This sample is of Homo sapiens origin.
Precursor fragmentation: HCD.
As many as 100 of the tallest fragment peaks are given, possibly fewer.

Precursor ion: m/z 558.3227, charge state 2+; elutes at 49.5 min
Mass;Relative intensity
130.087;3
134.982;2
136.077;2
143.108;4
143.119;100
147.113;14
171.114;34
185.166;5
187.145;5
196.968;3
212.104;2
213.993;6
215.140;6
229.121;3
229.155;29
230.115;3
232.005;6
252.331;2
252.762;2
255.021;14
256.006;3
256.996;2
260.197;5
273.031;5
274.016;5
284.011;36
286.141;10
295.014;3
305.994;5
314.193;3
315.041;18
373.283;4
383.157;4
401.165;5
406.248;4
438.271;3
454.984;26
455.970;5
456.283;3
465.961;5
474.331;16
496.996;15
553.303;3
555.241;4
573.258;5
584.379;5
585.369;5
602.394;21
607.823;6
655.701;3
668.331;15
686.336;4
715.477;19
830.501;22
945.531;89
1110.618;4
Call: GLDDIQTLIK
Assignment confidence: high, 99%
Other candidates: none in contention
Mods: none; Monoisotopic mass: 1114.6234 Da; Cleavages seen: 8 of 9; From protein: tRNA (guanine(27)-N(2))-dimethyltransferase (TRMT1L, Q7Z2T5); Location: 552-561; Measured neutral mass: 1114.631 Da
Interpreted peaks:
143.119  a2
945.531  y8
171.114  b2
830.501  y7
602.394  y5
715.477  y6
474.331  y4
147.113  y1
286.141  b3
215.140  TL internal
260.197  y2
585.369  y5-NH3
584.379  y5-H2O
187.145  TL-CO internal
401.165  b4
373.283  y3
383.157  b4-H2O
456.283  IQTL internal
230.115  QT internal
130.087  y1-NH3
229.121  LD internal
212.104  QT-H2O internal